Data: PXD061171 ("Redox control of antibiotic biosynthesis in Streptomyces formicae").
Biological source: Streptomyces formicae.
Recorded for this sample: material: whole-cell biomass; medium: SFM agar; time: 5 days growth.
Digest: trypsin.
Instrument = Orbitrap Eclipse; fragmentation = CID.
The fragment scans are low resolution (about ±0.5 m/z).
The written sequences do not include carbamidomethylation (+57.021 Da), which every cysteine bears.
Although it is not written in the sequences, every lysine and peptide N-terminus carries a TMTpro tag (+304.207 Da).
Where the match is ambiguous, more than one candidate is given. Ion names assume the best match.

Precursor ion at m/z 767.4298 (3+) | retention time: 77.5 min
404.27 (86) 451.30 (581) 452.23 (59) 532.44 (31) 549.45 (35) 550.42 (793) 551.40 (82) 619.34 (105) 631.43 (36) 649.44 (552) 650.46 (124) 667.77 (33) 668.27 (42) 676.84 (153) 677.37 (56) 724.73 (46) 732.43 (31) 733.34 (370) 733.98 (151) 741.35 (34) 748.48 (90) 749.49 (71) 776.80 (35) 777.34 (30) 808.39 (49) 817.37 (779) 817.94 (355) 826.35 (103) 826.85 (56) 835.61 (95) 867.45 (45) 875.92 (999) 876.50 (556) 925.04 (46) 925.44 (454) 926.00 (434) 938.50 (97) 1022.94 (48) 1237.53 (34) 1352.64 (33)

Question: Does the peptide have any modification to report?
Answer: No.

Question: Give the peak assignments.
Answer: y_1 +K 451.30, y_2 +V 550.42, y_3 +V 649.44, y_4 +V 748.48, y_5 +S 835.61, b_1 +V 404.27, b_7 938.50, b_10 +GNQ 1237.53, b_11 +D 1352.64, b_11^2 676.84, b_12^2 +L 733.34, b_13^2 +S 776.80, b_14^2 +V 826.35, b_15^2 +V 875.92, b_16^2 +V 925.44, y_3-H2O 631.43, b_11-H2O^2 667.77, b_14-H2O^2 817.37, b_4 or b_10^2 619.34, y_1 isotope 452.23, y_2 isotope 551.40, y_3 isotope 650.46

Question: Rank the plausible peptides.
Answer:
1. VSAGDGFGNQDLSVVVK, probability 99%

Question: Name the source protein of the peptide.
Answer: RND multidrug efflux transporter, Acriflavin resistance protein (KY5_2148c, A0A291Q6M6), residues 661 to 677.

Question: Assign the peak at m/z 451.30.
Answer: That peak, m/z 451.30, is y_1: the last residue (K), charge 1+.

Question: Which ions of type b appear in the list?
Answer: b1, b7, b10, b11, b12, b13, b14, b15 and b16.

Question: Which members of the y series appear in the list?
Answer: y1, y2, y3, y4 and y5.